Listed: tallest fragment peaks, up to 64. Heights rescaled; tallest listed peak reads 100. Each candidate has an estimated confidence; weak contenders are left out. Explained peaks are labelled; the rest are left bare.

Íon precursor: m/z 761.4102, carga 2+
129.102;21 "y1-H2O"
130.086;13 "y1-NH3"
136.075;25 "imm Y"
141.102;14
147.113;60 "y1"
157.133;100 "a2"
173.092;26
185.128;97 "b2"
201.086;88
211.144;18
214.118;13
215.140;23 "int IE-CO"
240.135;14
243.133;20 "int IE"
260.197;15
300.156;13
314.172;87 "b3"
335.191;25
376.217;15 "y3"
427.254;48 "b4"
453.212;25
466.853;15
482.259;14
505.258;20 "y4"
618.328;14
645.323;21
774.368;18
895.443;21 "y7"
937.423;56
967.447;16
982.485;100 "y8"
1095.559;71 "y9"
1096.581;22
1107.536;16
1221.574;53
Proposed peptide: AIELLSNYLETQK (prob. 99%)
Formula: C68H112N16O23; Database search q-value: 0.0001; Source protein: KH domain-containing protein YLL032C (YLL032C, Q07834); Protein positions: 697-709; Neutral mass: 1520.806 Da; Stretches of unproven order: A1-I2, N7-L9, T11-Q12

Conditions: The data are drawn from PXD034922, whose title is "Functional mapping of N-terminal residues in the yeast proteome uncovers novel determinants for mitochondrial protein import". Biological source: Saccharomyces cerevisiae. The study tests whether N-terminal acetyltransferases NatA, NatB and NatC bind translating ribosomes that make specific sets of proteins, especially mitochondrial precursors for NatC. Protein A-tagged catalytic subunits (Ard1p, Nat3p, Mak3p) were immunoprecipitated by selective translating ribosome affinity purification, with an untagged strain as control. Co-purified proteins were identified by label-free LC-MS/MS in two independent experiments. Digestion of the proteins employed trypsin. Peptides were fragmented with HCD and the spectra were recorded on Q Exactive.